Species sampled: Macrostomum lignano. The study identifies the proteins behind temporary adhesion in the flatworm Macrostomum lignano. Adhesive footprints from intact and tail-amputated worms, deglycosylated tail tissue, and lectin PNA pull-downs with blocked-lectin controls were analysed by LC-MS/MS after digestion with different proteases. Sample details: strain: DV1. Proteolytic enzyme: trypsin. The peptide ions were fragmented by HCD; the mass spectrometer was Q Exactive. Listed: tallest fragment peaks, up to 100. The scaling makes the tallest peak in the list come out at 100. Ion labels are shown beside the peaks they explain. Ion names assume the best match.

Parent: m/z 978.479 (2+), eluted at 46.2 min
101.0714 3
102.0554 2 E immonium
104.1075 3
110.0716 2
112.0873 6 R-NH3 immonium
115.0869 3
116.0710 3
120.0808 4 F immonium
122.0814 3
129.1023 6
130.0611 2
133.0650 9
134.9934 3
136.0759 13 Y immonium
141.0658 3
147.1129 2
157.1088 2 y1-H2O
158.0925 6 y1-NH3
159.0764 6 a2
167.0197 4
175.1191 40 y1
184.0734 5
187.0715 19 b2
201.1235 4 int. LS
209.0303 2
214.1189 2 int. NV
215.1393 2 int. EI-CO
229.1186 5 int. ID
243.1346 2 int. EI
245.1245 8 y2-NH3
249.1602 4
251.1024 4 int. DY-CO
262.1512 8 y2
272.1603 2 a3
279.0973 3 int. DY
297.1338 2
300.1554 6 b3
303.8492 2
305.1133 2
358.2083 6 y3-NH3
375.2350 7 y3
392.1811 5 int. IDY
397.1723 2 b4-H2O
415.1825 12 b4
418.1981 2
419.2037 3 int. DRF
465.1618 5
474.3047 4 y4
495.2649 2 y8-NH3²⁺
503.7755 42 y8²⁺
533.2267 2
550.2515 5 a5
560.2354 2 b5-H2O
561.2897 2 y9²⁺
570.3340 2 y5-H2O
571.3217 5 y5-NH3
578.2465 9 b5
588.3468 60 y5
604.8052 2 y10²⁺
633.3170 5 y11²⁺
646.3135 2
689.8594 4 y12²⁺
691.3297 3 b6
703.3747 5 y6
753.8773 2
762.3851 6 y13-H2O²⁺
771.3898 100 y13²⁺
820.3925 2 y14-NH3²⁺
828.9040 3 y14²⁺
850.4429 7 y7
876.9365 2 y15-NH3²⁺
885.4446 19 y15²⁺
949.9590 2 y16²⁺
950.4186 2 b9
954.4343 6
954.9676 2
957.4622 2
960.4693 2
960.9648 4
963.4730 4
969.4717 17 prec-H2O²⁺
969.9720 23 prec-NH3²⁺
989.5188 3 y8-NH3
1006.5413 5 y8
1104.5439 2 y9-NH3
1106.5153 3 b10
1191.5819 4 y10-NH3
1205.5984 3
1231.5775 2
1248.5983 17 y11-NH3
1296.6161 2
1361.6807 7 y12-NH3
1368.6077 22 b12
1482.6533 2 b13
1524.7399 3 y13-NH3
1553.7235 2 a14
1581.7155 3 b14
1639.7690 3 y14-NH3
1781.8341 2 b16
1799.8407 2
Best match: GEIDYLGSDRFDNVLSR
Confidence: high
Calculated monoisotopic mass: 1954.9385 Da; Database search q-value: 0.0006; Neutral mass: 1954.943 Da